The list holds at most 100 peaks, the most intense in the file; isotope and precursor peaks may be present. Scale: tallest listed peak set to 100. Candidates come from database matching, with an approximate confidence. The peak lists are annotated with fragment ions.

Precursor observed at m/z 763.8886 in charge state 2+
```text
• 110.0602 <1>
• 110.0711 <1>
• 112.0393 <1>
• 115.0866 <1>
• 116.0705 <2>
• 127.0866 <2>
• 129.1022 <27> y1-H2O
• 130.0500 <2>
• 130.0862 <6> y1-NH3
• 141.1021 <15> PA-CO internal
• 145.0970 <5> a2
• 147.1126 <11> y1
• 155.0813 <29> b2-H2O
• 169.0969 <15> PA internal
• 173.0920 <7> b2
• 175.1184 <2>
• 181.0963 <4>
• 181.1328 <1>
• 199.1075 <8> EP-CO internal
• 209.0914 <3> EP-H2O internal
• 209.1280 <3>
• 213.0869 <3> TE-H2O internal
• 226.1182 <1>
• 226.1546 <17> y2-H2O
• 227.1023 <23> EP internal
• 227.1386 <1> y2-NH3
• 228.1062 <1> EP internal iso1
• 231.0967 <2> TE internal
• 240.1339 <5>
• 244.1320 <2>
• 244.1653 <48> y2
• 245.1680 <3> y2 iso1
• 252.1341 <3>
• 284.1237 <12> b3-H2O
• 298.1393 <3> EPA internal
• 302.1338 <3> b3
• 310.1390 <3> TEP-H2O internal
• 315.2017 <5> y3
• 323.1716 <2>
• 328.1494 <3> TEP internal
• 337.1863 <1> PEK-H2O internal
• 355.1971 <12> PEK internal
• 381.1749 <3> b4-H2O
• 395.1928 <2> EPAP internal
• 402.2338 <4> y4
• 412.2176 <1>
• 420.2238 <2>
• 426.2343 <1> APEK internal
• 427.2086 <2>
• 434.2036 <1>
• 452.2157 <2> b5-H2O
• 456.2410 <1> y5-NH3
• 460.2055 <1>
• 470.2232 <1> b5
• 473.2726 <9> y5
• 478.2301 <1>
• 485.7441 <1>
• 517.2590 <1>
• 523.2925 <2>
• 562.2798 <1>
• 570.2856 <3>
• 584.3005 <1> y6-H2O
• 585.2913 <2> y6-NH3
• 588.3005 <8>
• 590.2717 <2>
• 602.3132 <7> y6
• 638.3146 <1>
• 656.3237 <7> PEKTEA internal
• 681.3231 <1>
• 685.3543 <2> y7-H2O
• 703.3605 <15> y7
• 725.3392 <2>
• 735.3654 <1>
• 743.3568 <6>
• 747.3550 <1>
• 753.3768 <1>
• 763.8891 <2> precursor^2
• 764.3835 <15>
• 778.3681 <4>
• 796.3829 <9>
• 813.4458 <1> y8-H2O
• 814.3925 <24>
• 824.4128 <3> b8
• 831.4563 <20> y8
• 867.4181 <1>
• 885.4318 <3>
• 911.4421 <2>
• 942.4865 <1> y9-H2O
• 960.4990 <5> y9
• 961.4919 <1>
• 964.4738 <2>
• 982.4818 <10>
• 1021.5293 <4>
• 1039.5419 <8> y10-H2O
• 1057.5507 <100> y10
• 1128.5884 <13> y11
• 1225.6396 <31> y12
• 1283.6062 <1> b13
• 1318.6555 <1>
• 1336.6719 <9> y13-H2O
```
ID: ATEPAPEKTEASAPK
Reliability: 99%
Elemental formula: C65H107N17O25
Explained intensity: 78%
Measured neutral mass: 1525.763 Da
Residues whose order the peaks leave open: A1-T2

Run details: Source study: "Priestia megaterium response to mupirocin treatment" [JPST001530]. organism=Priestia megaterium NBRC 15308 = ATCC 14581. Sample conditions: strain: NBRC 15308 (ATCC 14581). The proteins had been digested by trypsin. Source instrument: Q Exactive.